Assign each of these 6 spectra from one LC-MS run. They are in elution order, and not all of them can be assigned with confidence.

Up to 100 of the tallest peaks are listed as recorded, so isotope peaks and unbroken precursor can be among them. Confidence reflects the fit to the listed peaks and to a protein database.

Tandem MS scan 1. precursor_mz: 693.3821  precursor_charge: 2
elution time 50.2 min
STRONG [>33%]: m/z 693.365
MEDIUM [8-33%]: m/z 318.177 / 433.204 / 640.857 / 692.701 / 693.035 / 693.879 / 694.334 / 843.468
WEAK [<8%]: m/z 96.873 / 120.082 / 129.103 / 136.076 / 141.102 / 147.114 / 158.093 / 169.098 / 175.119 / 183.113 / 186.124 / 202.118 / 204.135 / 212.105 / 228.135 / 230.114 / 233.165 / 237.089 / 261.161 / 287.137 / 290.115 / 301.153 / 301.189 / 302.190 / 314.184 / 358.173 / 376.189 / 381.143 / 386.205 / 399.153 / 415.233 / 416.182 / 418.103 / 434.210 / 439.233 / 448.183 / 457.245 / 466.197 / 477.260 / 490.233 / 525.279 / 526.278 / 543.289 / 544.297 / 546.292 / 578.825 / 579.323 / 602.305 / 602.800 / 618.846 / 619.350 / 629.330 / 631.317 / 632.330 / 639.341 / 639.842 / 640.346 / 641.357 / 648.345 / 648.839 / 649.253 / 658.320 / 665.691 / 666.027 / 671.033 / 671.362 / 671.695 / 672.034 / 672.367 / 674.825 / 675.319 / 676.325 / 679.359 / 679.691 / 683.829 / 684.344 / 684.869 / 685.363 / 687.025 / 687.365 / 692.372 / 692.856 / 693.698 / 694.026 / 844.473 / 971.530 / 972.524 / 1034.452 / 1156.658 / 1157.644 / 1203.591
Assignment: (cam)-TAGKQPTSAAAVAR 75%; alternatively another sequence or form 25%
Annotation: 158.093 is y1-NH3+ | 175.119 is y1+ | 202.118 is a2+ | 212.105 is b2-H2O+ | 230.114 is b2+ | 287.137 is b3+ | 301.153 is internal SAAA | 314.184 is y7-H2O++ | 415.233 is b4+ | 477.260 is y10-H2O++ | 525.279 is b5-H2O+ | 526.278 is b5-H2O+ iso1 | 543.289 is b5+ | 544.297 is b5+ iso1 | 578.825 is y12++ | 579.323 is y12++ iso1 | 640.346 is b6+ | 684.869 is p-NH3++ | 843.468 is y9+ | 844.473 is y9+ iso1 | 971.530 is y10+ | 1156.658 is y12+

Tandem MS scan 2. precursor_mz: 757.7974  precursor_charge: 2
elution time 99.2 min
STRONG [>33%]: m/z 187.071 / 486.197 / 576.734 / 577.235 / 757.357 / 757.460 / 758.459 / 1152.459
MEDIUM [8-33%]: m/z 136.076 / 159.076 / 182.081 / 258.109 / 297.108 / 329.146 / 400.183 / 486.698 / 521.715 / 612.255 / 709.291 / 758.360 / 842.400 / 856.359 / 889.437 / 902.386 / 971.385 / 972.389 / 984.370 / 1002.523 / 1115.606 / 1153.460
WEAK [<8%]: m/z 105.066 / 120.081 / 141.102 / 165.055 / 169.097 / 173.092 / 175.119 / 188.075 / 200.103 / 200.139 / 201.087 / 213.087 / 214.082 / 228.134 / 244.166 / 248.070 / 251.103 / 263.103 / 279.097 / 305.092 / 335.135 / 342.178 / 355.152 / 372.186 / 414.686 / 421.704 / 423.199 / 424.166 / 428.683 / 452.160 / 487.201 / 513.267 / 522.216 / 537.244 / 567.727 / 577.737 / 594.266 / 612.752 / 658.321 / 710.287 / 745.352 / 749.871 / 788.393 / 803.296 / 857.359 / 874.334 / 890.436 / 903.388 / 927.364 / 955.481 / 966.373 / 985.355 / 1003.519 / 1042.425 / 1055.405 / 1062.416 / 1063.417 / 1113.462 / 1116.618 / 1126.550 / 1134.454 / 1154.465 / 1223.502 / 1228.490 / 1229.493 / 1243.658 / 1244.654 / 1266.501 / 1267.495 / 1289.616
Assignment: SC(cam)GFC(cam)PDDEVDGR at M+1 40%; alternatively another sequence or form 60%
Annotation: 120.081 is imm(F) | 175.119 is y1+ | 248.070 is b2+ | 305.092 is b3+ | 424.166 is a4+ | 452.160 is b4+ | 902.386 is y8+ | 903.388 is y8+ iso1 | 1062.416 is y9+ | 1063.417 is y9+ iso1 | 1266.501 is y11+ | 1267.495 is y11+ iso1

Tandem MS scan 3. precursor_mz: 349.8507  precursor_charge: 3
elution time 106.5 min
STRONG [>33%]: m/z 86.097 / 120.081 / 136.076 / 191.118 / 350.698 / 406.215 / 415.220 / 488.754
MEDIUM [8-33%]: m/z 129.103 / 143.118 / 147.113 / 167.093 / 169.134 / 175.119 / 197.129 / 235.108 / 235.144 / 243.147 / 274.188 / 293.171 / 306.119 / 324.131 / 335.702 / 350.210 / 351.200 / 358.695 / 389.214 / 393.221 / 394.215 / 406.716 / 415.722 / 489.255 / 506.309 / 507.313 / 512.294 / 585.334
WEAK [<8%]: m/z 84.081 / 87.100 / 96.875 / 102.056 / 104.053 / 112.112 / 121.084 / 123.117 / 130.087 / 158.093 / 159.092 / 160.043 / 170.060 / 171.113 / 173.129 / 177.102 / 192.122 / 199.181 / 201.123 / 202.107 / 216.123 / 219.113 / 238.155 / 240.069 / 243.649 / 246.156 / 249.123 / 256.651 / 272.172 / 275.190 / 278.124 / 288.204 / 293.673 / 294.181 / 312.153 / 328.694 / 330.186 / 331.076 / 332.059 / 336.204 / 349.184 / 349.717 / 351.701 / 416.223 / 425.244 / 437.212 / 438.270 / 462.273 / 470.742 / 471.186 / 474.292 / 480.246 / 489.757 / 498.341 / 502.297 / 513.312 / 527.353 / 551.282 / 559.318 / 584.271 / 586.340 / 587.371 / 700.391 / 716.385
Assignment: AFEH(cam)IFAR 65%; alternatively AFE(cam)HIFAR 10%; alternatively another sequence or form 25%
Annotation for the leading candidate: 86.097 is imm(L/I) | 87.100 is imm(L/I) iso1 | 102.056 is imm(E) | 120.081 is imm(F) | 121.084 is imm(F) iso1 | 158.093 is y1-NH3+ | 175.119 is y1+ | 191.118 is a2+ | 192.122 is a2+ iso1 | 219.113 is b2+ | 246.156 is y2+ | 306.119 is internal EH(cam)-H2O | 324.131 is internal EH(cam) | 393.221 is y3+ | 406.215 is y6-H2O++ | 406.716 is y6-H2O++ iso1 | 415.220 is y6++ | 415.722 is y6++ iso1 | 416.223 is y6++ iso2 | 437.212 is b7++ | 480.246 is y7-NH3++ | 488.754 is y7++ | 489.255 is y7++ iso1 | 489.757 is y7++ iso2 | 506.309 is y4+ | 507.313 is y4+ iso1 | 700.391 is y5+

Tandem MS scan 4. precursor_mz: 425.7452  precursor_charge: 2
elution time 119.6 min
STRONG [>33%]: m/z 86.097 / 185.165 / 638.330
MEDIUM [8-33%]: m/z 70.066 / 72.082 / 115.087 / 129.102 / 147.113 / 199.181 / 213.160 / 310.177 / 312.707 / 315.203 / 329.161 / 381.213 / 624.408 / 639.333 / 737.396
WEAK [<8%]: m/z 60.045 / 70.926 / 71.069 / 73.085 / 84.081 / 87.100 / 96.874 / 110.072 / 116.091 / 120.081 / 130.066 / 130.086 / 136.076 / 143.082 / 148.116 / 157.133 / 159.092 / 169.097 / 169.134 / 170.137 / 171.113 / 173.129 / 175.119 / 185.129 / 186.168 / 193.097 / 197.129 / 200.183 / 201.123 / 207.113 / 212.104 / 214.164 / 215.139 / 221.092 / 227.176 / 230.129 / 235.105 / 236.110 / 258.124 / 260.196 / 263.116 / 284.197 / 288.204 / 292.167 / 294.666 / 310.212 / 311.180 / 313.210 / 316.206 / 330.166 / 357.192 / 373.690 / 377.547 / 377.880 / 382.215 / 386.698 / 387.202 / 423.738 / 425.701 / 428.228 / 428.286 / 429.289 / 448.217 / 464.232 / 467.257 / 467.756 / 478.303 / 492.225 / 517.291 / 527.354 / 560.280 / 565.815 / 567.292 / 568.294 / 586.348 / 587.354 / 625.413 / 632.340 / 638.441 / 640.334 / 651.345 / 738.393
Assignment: LVAWAYK 99%
Mods: none
Calculated monoisotopic mass: 849.4749 Da
Precursor mass error: +1.1 ppm
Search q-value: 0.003
Annotation: 72.082 is imm(V) | 73.085 is imm(V) iso1 | 84.081 is imm(K-NH3) | 86.097 is imm(L/I) | 87.100 is imm(L/I) iso1 | 129.102 is y1-H2O+ | 130.086 is y1-NH3+ | 136.076 is imm(Y) | 147.113 is y1+ | 148.116 is y1+ iso1 | 159.092 is imm(W) | 171.113 is internal VA | 185.165 is a2+ | 186.168 is a2+ iso1 | 213.160 is b2+ | 214.164 is b2+ iso1 | 230.129 is internal AW-CO | 258.124 is internal AW | 284.197 is b3+ | 292.167 is y2-H2O+ | 310.177 is y2+ | 311.180 is y2+ iso1 | 329.161 is internal AWA | 330.166 is internal AWA iso1 | 357.192 is internal VAW | 381.213 is y3+ | 382.215 is y3+ iso1 | 428.228 is internal VAWA | 492.225 is internal AWAY | 567.292 is y4+ | 568.294 is y4+ iso1 | 638.330 is y5+ | 639.333 is y5+ iso1 | 640.334 is y5+ iso2 | 737.396 is y6+ | 738.393 is y6+ iso1

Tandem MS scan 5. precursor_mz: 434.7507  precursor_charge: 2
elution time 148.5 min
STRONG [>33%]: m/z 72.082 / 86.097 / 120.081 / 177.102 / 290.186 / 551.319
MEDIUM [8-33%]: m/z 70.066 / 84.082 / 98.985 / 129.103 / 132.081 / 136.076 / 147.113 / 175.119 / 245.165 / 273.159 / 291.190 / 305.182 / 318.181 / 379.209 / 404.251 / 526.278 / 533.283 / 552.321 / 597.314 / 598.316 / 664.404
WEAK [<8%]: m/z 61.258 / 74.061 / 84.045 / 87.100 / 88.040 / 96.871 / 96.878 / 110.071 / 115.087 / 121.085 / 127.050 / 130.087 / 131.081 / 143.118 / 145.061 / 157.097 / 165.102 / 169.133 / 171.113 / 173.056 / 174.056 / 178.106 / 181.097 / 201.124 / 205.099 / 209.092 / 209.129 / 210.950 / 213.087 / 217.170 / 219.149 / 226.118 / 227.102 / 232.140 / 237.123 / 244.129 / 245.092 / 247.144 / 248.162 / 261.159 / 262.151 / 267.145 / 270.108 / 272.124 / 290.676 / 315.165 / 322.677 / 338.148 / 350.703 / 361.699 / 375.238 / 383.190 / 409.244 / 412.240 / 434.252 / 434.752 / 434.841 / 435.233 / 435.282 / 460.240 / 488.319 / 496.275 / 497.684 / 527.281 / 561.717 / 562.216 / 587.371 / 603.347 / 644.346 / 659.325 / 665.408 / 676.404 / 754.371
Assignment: (cam)-FLFVGTK 85%; alternatively another sequence or form 15%
Mods: carbamidomethylation on the N-terminus
Calculated monoisotopic mass: 867.4854 Da
Precursor mass error: +1.6 ppm
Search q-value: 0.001
Annotation: 72.082 is imm(V) | 74.061 is imm(T) | 84.082 is imm(K-NH3) | 86.097 is imm(L/I) | 87.100 is imm(L/I) iso1 | 120.081 is imm(F) | 121.085 is imm(F) iso1 | 129.103 is y1-H2O+ | 130.087 is y1-NH3+ | 147.113 is y1+ | 157.097 is internal VG | 177.102 is a1+ | 178.106 is a1+ iso1 | 205.099 is b1+ | 219.149 is internal FV-CO | 247.144 is internal FV | 248.162 is y2+ | 261.159 is internal LF | 290.186 is a2+ | 291.190 is a2+ iso1 | 305.182 is y3+ | 318.181 is b2+ | 404.251 is y4+ | 434.752 is p++ | 551.319 is y5+ | 552.321 is y5+ iso1 | 664.404 is y6+ | 665.408 is y6+ iso1

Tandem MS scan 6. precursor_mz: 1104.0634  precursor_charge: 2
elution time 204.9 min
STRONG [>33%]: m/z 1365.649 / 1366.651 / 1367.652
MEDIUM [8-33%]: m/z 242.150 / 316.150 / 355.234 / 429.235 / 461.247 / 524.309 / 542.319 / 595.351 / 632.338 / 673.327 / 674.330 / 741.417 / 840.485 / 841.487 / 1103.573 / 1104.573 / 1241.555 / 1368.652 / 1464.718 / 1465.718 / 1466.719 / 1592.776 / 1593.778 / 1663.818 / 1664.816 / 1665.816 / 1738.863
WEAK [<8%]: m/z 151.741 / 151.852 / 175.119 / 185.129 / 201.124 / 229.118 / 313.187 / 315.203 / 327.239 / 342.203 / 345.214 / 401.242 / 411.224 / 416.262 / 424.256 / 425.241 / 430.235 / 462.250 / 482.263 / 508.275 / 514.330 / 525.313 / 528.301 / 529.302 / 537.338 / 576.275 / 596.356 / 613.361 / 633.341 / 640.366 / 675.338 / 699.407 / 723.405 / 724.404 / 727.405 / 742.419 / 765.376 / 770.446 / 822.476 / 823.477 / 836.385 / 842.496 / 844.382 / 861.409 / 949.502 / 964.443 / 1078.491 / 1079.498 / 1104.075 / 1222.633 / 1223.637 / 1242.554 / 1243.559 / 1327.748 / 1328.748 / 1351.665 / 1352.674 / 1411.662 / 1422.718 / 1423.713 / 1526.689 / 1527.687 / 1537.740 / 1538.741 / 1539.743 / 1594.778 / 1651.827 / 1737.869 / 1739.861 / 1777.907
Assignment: TVDLLAQVPYC(cam)EAISEQLR at M+2 99%
Mods: carbamidomethylation on C11
Calculated monoisotopic mass: 2204.1147 Da
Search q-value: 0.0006
Annotation: 175.119 is y1+ | 201.124 is b2+ | 313.187 is internal LAQ | 316.150 is b3+ | 342.203 is internal DLL | 401.242 is a4+ | 411.224 is b4-H2O+ | 416.262 is y3+ | 429.235 is b4+ | 430.235 is b4+ iso1 | 524.309 is b5-H2O+ | 525.313 is b5-H2O+ iso1 | 542.319 is b5+ | 595.351 is b6-H2O+ | 596.356 is b6-H2O+ iso1 | 613.361 is b6+ | 632.338 is y5+ | 633.341 is y5+ iso1 | 723.405 is b7-H2O+ | 724.404 is b7-H2O+ iso1 | 727.405 is y6-H2O+ | 741.417 is b7+ | 742.419 is b7+ iso1 | 822.476 is b8-H2O+ | 823.477 is b8-H2O+ iso1 | 840.485 is b8+ | 841.487 is b8+ iso1 | 842.496 is b8+ iso2 | 1365.649 is y11+ | 1366.651 is y11+ iso1 | 1367.652 is y11+ iso2 | 1368.652 is y11+ iso3 | 1464.718 is y12+ | 1465.718 is y12+ iso1 | 1466.719 is y12+ iso2 | 1592.776 is y13+ | 1593.778 is y13+ iso1 | 1594.778 is y13+ iso2 | 1663.818 is y14+ | 1664.816 is y14+ iso1 | 1665.816 is y14+ iso2

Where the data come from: Sample conditions: organism: Synechococcus; treatment: cyanophage infection. Proteolytic enzyme: trypsin. Run on Q Exactive, fragmented with HCD.